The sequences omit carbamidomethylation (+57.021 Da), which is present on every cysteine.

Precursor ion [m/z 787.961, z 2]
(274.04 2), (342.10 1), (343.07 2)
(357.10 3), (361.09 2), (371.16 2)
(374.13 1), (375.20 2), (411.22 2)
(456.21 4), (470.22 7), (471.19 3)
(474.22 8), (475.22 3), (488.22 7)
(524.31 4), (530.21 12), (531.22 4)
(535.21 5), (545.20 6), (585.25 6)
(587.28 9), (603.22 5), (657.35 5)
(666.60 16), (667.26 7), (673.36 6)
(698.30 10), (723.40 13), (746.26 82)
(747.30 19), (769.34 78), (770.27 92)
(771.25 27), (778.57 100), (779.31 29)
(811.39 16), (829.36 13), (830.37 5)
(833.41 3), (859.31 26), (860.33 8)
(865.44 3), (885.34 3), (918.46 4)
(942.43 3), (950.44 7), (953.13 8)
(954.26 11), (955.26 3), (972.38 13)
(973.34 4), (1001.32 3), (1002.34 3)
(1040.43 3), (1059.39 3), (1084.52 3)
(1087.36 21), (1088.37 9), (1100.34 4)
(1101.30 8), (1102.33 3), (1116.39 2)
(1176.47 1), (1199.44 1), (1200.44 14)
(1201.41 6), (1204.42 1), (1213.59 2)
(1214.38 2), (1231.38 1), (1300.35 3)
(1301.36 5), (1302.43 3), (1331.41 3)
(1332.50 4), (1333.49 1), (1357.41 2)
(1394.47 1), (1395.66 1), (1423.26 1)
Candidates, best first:
- ELK[+4.0251]IDIIPNPQER[+6.0201] (99%)
Modified residues: a SILAC label on K3 and a heavy SILAC label on R13; Explained intensity: 50%; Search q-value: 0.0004
Explained peaks: 357.10: b3-H2O | 375.20: b3 | 470.22: b4-H2O | 488.22: b4 | 535.21: y4 | 585.25: b5-H2O | 603.22: b5 | 666.60: y11^2 | 698.30: b6-H2O | 723.40: y12^2 | 746.26: y6 | 747.30: y6 M+1 | 778.57: parent-H2O^2 | 811.39: b7-H2O | 829.36: b7 | 830.37: b7 M+1 | 859.31: y7 | 860.33: y7 M+1 | 972.38: y8 | 973.34: y8 M+1 | 1040.43: b9 | 1087.36: y9 | 1088.37: y9 M+1 | 1200.44: y10 | 1201.41: y10 M+1

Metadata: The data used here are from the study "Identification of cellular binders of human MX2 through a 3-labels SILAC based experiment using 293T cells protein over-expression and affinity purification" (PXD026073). The sample material stems from Homo sapiens. Recorded for this sample: strain: 293T; material: cell lysate; extract: streptavidin affinity purification. enzyme=trypsin. Recorded on LTQ Orbitrap Velos. Fragment m/z values are accurate only to about 0.5.